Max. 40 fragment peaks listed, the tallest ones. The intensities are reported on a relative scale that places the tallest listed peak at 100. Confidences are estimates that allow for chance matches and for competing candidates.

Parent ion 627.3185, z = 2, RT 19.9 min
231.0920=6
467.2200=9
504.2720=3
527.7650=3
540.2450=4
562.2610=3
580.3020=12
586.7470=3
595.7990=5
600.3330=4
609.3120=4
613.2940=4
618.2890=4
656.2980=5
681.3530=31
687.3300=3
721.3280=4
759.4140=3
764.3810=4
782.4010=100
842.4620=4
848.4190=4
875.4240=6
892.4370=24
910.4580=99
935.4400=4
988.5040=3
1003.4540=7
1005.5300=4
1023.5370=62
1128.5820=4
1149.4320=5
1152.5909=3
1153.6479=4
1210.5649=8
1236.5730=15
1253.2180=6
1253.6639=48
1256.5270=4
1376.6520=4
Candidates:
1) TEIQTTIREY [secure]
Modifications: none | Formula: C54H88N14O20 | Precursor error: -6.0 ppm | Intensity explained: 67% | Taxon: Homo sapiens | Measured neutral mass: 1252.622 Da
Assignments: y6+ 782.4010 | y7+ 910.4580 | y8+ 1023.5370 | y5+ 681.3530 | y7-H2O+ 892.4370 | y4+ 580.3020 | y3+ 467.2200 | b2+ 231.0920 | y8-H2O+ 1005.5300 | y6-H2O+ 764.3810 | b9-H2O++ 527.7650 | y9+ 1152.5909

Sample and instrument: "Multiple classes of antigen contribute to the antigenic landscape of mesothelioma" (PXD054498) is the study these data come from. Origin (species): Homo sapiens. Conditions of this sample: material: pleural effusion cells; clinical group: epithelioid malignant pleural mesothelioma; extract: HLA class I peptides (W6/32 immunoprecipitation). The peptides under study were measured in the absence of a protease digestion step. MS/MS acquired on Bruker Daltonics timsTOF series.